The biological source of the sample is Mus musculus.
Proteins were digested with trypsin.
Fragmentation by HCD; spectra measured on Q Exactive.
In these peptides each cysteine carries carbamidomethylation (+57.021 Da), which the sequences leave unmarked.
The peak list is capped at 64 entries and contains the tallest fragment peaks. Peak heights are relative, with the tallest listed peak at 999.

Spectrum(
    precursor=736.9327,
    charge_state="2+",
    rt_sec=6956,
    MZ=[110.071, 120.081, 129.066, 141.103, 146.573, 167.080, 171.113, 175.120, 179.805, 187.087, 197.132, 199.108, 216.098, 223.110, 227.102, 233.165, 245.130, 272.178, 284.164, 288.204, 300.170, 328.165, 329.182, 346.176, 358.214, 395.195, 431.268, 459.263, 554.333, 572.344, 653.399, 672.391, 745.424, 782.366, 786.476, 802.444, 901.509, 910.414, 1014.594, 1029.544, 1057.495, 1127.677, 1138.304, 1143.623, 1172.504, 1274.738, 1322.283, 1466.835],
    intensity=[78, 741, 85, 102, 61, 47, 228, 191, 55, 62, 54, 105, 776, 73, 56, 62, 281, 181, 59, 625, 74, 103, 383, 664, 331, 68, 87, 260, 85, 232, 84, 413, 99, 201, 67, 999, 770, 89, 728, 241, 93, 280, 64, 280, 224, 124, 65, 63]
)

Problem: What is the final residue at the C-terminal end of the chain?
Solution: R (arginine).

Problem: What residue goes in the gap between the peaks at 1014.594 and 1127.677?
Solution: The residue mass of leucine or isoleucine (L/I) is 113.084, which matches the gap of 113.083.

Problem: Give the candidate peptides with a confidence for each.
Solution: TPFLLVGTQIDLR [high, 99%]

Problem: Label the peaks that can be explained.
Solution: Imm-F = 120.081 | a(2) = 171.113 | y(1) = 175.120 | b(2) = 199.108 | int. PF = 245.130 | y(2) = 288.204 | b(3)-H2O = 328.165 | b(3) = 346.176 | int. PFL = 358.214 | a(4) = 431.268 | b(4) = 459.263 | b(5)-H2O = 554.333 | b(5) = 572.344 | b(6)-H2O = 653.399 | y(6) = 745.424 | y(7) = 802.444 | y(8) = 901.509 | y(9) = 1014.594 | y(10) = 1127.677 | y(11) = 1274.738

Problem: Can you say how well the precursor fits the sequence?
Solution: Since the calculated m/z is 736.9272, the error works out to +7.5 ppm.

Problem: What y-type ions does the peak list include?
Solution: y1, y2, y6, y7, y8, y9, y10 and y11.

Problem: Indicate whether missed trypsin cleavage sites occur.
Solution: No missed sites.

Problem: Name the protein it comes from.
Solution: Cell division control protein 42 homolog (Cdc42, P60766), residues 108 to 120.